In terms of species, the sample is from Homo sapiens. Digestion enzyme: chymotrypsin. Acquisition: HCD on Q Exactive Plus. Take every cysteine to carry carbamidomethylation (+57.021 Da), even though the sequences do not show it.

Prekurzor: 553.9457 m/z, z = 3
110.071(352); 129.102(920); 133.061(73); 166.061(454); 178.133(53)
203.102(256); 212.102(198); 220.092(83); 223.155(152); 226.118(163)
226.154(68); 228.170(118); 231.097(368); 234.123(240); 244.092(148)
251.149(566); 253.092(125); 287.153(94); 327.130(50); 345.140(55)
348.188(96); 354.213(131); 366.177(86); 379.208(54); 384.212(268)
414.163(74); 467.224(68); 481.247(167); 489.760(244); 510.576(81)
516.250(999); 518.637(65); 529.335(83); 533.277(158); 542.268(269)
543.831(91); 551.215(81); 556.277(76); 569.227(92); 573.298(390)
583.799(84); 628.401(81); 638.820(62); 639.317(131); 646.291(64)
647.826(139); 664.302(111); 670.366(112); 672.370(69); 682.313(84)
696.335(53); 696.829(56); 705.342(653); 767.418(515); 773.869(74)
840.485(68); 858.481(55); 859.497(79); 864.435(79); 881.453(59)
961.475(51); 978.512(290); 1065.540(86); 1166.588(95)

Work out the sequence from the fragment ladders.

The precursor m/z of 553.9457 at charge 3+ translates to a neutral mass of 1658.815 Da.

Here is the y series, read from the C-terminus and starting from water plus a proton (19.018):
y? 379.208: +360.190 = a stretch of undetermined residues
y? 542.268: +163.060 = Y
y? 670.366: +128.098 = K
y? 767.418: +97.052 = P
y? 881.453: +114.035 = N
y? 978.512: +97.059 = P
y? 1065.540: +87.028 = S
y? 1166.588: +101.048 = T
Spacing between the final y ion and MH+: 493.23 = a stretch of undetermined residues

Series: b; read from: N-terminus; start: a proton (1.007):
b2 251.149: +250.142 = a mass that would fit H + L/I
b3 366.177: +115.028 = D
b? 682.313: +316.136 = a mass that would fit C(+57.02) + R

b 366.177 plus y 1166.588 differs from the neutral mass plus two protons by 128.06 = Q

Result: [250.142 Da]DQTSPNPKY[360.190 Da], incomplete where a mass is shown.

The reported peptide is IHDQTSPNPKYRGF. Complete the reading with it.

Gap 250.142 -> IH (250.143)
Gap 360.190 -> RGF (360.191)
Peptide mass: 1658.817 Da (calculated).

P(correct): 99%
Ions assigned: 110.071 immonium H; 212.102 internal-PN; 223.155 a2; 226.154 internal-PK; 244.092 internal-DQ; 251.149 b2; 253.092 internal-HD; 327.130 internal-DQT-H2O; 345.140 internal-DQT; 366.177 b3; 379.208 y3; 384.212 y6(2+); 481.247 y8-NH3(2+); 489.760 y8(2+); 516.250 y13(3+); 533.277 y9(2+); 542.268 y4; 583.799 y10(2+); 638.820 y11-H2O(2+); 639.317 y11-NH3(2+); 647.826 y11(2+); 664.302 b6-H2O; 670.366 y5; 682.313 b6; 696.335 y12-H2O(2+); 696.829 y12-NH3(2+); 705.342 y12(2+); 767.418 y6; 773.869 y13(2+); 864.435 y7-NH3; 881.453 y7; 961.475 y8-NH3; 978.512 y8; 1065.540 y9; 1166.588 y10